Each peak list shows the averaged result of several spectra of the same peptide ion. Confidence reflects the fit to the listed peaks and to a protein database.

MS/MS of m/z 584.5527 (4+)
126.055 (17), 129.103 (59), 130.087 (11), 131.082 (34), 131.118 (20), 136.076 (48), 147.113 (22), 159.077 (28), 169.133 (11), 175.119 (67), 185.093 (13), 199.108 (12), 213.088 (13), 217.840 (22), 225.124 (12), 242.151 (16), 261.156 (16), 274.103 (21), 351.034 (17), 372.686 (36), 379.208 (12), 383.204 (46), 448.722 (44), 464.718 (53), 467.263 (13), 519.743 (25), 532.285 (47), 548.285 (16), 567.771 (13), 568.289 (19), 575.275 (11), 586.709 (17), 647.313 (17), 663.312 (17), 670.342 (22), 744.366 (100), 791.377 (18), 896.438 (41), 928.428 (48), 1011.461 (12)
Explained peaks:
y_1 +R: 175.119
y_4 +KND: 532.285
y_5 +D: 647.313
y_6 +P: 744.366
y_6²⁺: 372.686
b_5²⁺: 261.156
Proposed peptide: PPPTKPVETQTQSTVPDKNDR, 90%
PTMs: none
Formula: C99H163N29O36
Calculated monoisotopic mass: 2334.1816 Da
Matched intensity: 26%
Protein: LPS-assembly lipoprotein LptM (lptM, P0ADN6)
Residues: 36-56
Protein's organism: Escherichia coli
Order not fixed by the main ion series: P1-K5, P6-V15, K18-D20

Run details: Origin (species): Escherichia coli. Fragmentation: HCD.